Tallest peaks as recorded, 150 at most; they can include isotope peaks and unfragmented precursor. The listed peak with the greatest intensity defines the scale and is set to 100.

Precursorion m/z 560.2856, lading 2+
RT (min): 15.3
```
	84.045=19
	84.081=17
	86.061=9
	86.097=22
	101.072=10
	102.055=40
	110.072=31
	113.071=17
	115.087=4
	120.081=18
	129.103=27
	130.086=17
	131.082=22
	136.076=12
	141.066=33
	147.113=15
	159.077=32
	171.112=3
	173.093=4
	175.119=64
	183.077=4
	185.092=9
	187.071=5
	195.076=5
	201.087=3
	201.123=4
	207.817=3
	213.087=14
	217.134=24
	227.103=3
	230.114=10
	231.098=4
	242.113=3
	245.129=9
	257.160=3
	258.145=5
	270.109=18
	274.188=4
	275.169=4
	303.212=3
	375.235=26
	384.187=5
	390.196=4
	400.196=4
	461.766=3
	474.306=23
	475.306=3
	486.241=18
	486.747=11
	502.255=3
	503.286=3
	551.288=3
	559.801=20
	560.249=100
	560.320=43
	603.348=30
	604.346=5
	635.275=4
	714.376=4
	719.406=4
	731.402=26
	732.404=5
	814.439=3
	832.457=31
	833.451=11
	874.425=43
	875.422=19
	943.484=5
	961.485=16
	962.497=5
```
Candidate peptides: {"GTETQEVTVR": 0.99}
PTMs: none
Calculated monoisotopic mass: 1118.5568 Da
Matched intensity: 45%
Cleavages seen: 8 of 9
Precursor neutral mass: 1118.557 Da
Order taken from the database: G1-T2
Ions assigned:
mz,ion
175.119,y1
102.055,imm. E
141.066,b2-H2O
159.077,b2
832.457,y7
603.348,y5
731.402,y6
375.235,y3
474.306,y4
131.082,a2
84.045,imm. E-H2O
270.109,b3-H2O
961.485,y8
213.087,int(TE-H2O)
101.072,imm. Q
230.114,int(TQ)
732.404,y6 M+1
604.346,y5 M+1
943.484,y8-H2O
962.497,y8 M+1
231.098,int(TE)
714.376,y6-NH3
274.188,y2
201.123,int(VT)
814.439,y7-H2O
257.160,y2-NH3
551.288,prec-H2O 2+
475.306,y4 M+1

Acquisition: This sample is of Myxococcus xanthus DK 1622 origin. Experimental condition: strain: DK1622 derivative. The proteins had been digested by trypsin. Instrument | Q Exactive.